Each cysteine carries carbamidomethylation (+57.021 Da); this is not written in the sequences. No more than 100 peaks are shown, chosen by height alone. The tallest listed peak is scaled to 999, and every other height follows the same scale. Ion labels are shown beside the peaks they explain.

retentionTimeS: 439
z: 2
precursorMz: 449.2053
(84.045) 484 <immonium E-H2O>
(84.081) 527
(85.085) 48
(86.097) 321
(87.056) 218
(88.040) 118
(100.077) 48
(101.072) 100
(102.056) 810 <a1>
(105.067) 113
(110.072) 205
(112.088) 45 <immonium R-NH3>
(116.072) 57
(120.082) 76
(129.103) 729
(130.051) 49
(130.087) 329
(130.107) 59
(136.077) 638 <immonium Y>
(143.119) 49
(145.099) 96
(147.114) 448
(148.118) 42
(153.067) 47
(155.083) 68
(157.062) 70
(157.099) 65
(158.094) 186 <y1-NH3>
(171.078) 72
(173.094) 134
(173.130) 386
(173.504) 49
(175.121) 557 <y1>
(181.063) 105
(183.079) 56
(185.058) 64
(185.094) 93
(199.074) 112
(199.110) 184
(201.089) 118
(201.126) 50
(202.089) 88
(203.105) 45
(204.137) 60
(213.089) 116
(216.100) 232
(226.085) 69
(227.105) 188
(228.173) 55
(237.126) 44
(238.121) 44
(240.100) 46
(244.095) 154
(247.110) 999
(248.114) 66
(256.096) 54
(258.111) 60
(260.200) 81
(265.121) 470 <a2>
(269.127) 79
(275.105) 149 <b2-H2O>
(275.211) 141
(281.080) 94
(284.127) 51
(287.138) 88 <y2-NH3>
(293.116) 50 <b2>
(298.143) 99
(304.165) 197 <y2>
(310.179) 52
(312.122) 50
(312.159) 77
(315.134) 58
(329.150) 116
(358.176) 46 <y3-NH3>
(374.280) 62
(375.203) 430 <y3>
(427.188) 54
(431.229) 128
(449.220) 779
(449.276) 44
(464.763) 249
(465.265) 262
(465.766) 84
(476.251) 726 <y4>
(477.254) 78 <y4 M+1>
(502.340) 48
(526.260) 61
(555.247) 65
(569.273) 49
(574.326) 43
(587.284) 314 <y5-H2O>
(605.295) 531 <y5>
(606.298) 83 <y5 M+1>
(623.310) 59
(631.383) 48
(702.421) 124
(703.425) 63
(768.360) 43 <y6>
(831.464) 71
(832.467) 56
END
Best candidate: EYETAER
Conf.: 0.99
Share of listed intensity explained: 35%; Bond coverage: 6 of 6; Observed mass: 896.396 Da; Order not fixed by the main ion series: none

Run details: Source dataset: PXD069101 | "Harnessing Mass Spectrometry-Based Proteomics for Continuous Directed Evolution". Source organism: Saccharomyces cerevisiae. The sample: method: nano C18 LC, Orbitrap Fusion DDA, label-free. Proteolytic enzyme: trypsin. Ions fragmented via HCD.